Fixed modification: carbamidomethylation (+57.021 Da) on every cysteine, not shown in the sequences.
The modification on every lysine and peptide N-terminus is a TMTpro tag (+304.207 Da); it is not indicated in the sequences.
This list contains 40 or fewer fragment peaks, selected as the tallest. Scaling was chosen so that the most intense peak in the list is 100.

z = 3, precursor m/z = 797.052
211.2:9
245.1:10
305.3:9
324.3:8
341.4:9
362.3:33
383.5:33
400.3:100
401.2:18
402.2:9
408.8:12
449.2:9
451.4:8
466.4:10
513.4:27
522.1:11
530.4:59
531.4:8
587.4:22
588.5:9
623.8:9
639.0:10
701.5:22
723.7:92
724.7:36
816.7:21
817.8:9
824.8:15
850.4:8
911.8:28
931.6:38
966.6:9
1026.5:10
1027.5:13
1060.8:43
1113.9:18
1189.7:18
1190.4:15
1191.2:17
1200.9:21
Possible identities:
1) GPAGNDDEESSDSTPLLPGAR, probability 0.99
PTMs: only the fixed ones
Matched intensity: 76%
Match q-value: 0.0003
From protein: Sialin (Slc17a5, Q8BN82)
Organism: Mus musculus
Precursor neutral mass: 2388.134 Da
Residues the ladder does not order: P2-A3, P15-L16, P18-R21
Assignments: b1+ 362.3; y4+ 400.3; y4+ isotope 401.2; y5+ 513.4; b3+ 530.4; b3+ isotope 531.4; b4+ 587.4; b4+ isotope 588.5; b10++ 639.0; b5+ 701.5; y7+ 723.7; y7+ isotope 724.7; b6+ 816.7; b6+ isotope 817.8; y8+ 824.8; y9+ 911.8; b7+ 931.6; y10+ 1026.5; b8+ 1060.8; y11+ 1113.9; b9+ 1189.7; y12+ 1200.9

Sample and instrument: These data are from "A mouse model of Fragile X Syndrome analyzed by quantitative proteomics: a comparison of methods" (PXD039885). The analysed material came from Mus musculus. Sample details: material: cerebellum; tmt mix: wild type and Fmr1 knockout. Enzyme used for proteolysis: trypsin. The measurements used Orbitrap Eclipse as the mass spectrometer and HCD for fragmentation. The fragment scans are low resolution (about ±0.5 m/z).